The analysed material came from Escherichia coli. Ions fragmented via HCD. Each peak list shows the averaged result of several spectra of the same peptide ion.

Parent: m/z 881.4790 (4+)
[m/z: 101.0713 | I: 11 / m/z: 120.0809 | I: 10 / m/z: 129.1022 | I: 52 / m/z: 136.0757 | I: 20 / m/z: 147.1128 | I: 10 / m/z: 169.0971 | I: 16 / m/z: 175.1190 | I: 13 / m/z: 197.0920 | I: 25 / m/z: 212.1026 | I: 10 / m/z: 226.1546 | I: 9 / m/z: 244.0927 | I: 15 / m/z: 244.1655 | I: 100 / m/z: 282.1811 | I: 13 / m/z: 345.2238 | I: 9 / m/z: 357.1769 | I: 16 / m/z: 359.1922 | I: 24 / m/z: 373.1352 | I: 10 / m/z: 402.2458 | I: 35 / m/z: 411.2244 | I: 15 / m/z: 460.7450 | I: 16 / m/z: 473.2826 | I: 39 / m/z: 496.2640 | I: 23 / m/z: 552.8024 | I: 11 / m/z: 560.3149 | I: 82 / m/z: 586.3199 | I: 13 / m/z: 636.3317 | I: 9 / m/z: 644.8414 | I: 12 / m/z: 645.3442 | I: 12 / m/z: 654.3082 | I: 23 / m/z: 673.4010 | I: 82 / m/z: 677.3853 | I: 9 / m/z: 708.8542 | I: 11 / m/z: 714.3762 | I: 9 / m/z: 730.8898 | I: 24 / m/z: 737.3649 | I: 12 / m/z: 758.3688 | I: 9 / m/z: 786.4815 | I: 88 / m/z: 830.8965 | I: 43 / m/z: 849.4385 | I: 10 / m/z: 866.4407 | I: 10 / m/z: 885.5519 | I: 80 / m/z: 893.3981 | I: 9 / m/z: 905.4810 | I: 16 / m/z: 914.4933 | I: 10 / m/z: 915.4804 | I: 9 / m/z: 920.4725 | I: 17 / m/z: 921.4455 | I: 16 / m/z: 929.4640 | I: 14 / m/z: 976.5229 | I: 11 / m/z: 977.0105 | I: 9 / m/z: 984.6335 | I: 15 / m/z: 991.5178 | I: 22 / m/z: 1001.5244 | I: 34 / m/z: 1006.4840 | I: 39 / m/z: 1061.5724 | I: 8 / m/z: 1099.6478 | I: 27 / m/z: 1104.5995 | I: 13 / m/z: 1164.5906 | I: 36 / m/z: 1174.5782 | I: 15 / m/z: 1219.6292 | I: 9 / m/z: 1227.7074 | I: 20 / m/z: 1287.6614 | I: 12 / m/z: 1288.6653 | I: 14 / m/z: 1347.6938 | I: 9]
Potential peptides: {"IAKEALTFDDVLLVPAHSTVLPN(deam)TADLSTQLTK": 0.60}
Ion assignments: 101.0713 imm Q; 120.0809 imm F; 129.1022 y1-H2O; 147.1128 y1; 496.2640 b5-NH3; 552.8024 b10++; 636.3317 y12-H2O++; 645.3442 y12++; 677.3853 y6; 905.4810 y8; 976.5229 y9; 1104.5995 b10; 1174.5782 y11-H2O